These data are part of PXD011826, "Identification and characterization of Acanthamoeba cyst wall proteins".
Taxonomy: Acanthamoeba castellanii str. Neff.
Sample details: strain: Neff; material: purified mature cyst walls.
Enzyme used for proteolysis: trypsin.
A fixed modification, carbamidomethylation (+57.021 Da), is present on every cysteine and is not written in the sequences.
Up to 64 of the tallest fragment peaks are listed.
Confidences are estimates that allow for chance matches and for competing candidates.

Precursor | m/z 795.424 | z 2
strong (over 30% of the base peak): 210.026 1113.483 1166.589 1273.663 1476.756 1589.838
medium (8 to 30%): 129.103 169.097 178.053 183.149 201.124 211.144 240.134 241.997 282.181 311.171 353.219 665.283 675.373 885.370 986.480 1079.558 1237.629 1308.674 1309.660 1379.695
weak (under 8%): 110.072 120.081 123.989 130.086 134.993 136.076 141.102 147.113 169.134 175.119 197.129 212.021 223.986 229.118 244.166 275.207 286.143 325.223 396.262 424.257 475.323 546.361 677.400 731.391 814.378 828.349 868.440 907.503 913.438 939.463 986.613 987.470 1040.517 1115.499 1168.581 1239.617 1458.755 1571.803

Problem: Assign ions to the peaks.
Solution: y1 +K = 147.113, y2 +K = 275.207, y4 +TV = 475.323, y5 +A = 546.361, y6 +M = 677.400, y8 +MV = 907.503, y10 +GD = 1079.558, y11 +S = 1166.589, y12 +A = 1237.629, y13 +A = 1308.674, y14 +A = 1379.695, y15 +P = 1476.756, b2 +LP = 211.144, b3 +A = 282.181, b4 +A = 353.219, b5 +A = 424.257, b9 = 814.378, b10 +V = 913.438, y1-H2O = 129.103, y1-NH3 = 130.086, y15-H2O = 1458.755, a2 = 183.149, a4 = 325.223, a5 = 396.262, parent = 1589.838, internal-PAA = 240.134, internal-PAAA = 311.171

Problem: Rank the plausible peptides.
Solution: LPAAASGDMVMATVKK
Conf.: 99%

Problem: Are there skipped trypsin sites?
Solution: Missed after K15; count 1.

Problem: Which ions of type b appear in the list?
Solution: b2, b3, b4, b5, b9 and b10.